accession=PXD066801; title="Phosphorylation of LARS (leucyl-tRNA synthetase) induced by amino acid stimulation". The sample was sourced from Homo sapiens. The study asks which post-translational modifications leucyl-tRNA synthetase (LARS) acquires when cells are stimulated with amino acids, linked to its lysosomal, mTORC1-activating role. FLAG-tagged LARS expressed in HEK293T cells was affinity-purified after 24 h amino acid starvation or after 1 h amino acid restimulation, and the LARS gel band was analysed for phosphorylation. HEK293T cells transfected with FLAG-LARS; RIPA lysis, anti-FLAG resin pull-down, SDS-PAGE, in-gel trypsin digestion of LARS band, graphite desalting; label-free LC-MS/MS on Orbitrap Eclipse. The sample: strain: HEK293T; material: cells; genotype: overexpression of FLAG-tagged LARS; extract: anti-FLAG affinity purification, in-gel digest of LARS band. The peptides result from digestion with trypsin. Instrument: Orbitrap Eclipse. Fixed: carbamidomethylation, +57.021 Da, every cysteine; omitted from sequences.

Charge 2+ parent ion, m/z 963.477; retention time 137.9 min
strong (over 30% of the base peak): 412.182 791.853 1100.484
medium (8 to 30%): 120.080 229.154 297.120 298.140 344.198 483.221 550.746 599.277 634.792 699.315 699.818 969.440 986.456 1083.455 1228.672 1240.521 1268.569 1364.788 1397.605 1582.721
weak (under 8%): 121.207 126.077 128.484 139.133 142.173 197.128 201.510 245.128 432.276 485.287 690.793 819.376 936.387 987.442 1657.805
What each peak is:
| m/z | ion |
|---|---|
| 245.128 | b2 +FP |
| 344.198 | b3 +V |
| 986.456 | b8 |
| 1100.484 | b9 +N |
| 1268.569 | b11 +PA |
| 1397.605 | b12 +E |
| 1582.721 | b14 +NA |
| 1083.455 | b9-17 |
| 298.140 | int(PAE) |
| 412.182 | int(NPAE) |
| 483.221 | int(PAENA) |
| 120.080 | imm. F |
Ranked matches:
- FPVFNMSYNPAENAVLL - 80%
- PFVFNMSYNPAENAVLL - 5%
Two adjacent residues could be the other way round.
Precursor neutral mass: 1924.939 Da